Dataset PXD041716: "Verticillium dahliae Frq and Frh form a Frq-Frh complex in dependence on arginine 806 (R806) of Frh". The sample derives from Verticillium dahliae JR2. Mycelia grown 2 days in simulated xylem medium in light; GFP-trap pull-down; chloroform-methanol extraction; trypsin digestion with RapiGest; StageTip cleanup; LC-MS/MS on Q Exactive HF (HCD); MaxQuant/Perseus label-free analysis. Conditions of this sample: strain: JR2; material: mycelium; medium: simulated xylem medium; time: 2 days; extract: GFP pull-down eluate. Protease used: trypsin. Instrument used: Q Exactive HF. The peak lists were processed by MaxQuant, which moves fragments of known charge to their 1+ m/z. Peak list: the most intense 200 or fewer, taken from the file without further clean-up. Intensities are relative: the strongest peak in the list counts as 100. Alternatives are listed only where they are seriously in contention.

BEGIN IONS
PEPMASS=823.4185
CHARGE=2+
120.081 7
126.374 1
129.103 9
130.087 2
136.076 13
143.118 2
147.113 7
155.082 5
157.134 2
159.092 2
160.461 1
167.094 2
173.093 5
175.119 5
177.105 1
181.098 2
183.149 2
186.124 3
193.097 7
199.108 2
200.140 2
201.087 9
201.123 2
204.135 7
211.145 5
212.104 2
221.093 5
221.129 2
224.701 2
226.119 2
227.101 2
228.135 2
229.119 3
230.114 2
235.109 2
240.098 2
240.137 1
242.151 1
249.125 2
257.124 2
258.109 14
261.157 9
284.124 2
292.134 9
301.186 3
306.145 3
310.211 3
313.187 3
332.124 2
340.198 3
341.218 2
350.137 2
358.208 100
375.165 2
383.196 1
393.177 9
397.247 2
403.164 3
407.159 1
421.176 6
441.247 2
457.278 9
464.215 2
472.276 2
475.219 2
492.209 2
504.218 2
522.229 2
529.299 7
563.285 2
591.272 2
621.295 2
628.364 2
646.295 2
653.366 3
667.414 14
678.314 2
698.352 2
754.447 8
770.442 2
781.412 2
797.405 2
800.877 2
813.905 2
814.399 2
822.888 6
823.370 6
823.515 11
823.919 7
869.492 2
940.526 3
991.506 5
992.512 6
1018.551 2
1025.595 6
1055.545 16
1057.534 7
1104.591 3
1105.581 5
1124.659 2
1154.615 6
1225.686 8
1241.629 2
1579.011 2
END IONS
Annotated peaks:
147.113	y1
204.135	y2
261.157	y3
358.208	y4
457.278	y5
667.414	y7
754.447	y8
940.526	y9
1055.545	y10
1154.615	y11
201.087	b2
258.109	b3
421.176	b4
492.209	b5
591.272	b6
129.103	y1-H2O
130.087	y1-NH3
186.124	y2-H2O
340.198	y4-H2O
240.098	b3-H2O
403.164	b4-H2O
173.093	a2
230.114	a3
393.177	a4
464.215	a5
563.285	a6
155.082	int PG
183.149	int PI-CO
193.097	int GY-CO
211.145	int PI
212.104	int PGG
221.093	int GY
235.109	int YA
310.211	int PIV
332.124	int EGY-H2O
350.137	int EGY
397.247	int SPIV
136.076	Imm-Y
159.092	Imm-W
Likeliest peptide: AEGYAVDWSPIVPGGK 99%
Calculated mass: 1644.8148 Da | Error: +4.7 ppm | Matched intensity: 61% | Cleavages seen: 13 of 15 | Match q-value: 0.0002